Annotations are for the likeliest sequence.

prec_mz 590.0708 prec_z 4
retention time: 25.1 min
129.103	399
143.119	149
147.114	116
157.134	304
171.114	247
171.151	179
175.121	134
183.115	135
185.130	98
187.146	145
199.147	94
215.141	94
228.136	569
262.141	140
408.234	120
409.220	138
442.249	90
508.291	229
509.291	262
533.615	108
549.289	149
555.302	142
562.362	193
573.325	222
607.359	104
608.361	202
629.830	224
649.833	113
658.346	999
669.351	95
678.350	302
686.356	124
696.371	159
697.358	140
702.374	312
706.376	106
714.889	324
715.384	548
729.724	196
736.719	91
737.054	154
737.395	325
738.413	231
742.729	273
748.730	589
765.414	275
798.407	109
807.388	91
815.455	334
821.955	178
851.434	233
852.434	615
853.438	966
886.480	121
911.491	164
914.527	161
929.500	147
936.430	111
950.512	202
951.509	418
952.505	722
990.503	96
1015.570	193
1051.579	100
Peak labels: 129.103 -> y1-H2O | 143.119 -> a2 | 147.114 -> y1 | 171.114 -> b2 | 262.141 -> y2 | 408.234 -> y6^2+ | 508.291 -> y8^2+ | 555.302 -> y4 | 629.830 -> y10^2+ | 649.833 -> y11-NH3^2+ | 658.346 -> y11^2+ | 697.358 -> b7-H2O | 702.374 -> y5 | 706.376 -> y12-NH3^2+ | 714.889 -> y12^2+ | 715.384 -> y12^2+ 13C | 729.724 -> y19^3+ | 748.730 -> y20^3+ | 765.414 -> y13^2+ | 815.455 -> y6 | 821.955 -> y14^2+ | 886.480 -> y15^2+ | 911.491 -> b9-H2O | 914.527 -> y7 | 929.500 -> b9 | 1015.570 -> y8
Leading candidate: IGTGEKELTLGNETVLFRHDK
Confidence: high
PTMs: none
Intensity explained: 44%
Bond coverage: 15 of 20
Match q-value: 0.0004
Neutral mass: 2356.254 Da
Order not shown by the fragments: T3-K6, N12-E13, R18-H19

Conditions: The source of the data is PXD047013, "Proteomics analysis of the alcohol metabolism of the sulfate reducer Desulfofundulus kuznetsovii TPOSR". Source organism: Desulfofundulus sp. TPOSR. Recorded for this sample: strain: TPOSR (DSM 110707); genome: GCF_011393055.1; material: cells; treatment: methanol (20 mM) as electron donor; time: mid-exponential phase. Cleavage enzyme: trypsin. Instrument: Orbitrap Exploris 480, HCD.